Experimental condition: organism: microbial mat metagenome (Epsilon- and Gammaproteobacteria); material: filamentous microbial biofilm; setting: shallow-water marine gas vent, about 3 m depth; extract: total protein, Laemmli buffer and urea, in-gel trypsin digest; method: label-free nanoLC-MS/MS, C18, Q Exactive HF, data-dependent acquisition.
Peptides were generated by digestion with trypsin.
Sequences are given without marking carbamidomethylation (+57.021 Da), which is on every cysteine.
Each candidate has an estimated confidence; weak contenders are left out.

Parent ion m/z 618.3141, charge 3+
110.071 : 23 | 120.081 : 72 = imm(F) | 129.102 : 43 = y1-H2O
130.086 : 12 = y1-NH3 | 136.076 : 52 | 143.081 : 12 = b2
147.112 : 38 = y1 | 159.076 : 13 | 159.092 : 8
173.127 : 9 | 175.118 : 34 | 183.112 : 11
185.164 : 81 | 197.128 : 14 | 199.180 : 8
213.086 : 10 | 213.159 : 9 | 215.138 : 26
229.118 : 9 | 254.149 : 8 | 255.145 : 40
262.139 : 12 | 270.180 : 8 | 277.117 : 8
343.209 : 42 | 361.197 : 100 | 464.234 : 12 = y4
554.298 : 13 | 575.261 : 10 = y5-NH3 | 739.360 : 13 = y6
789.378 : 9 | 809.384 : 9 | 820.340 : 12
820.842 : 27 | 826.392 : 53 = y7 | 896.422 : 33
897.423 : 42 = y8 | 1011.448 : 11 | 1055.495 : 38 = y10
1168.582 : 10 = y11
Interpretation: AAVGADSIISAASFQDTTK
Confidence: very likely, 90%
Alternative assignments: -
Modifications: none | Monoisotopic mass: 1851.9214 Da | Mass error: -0.5 ppm | Stretches of unproven order: V3-I8, S10-A11, F14-Q15, D16-T18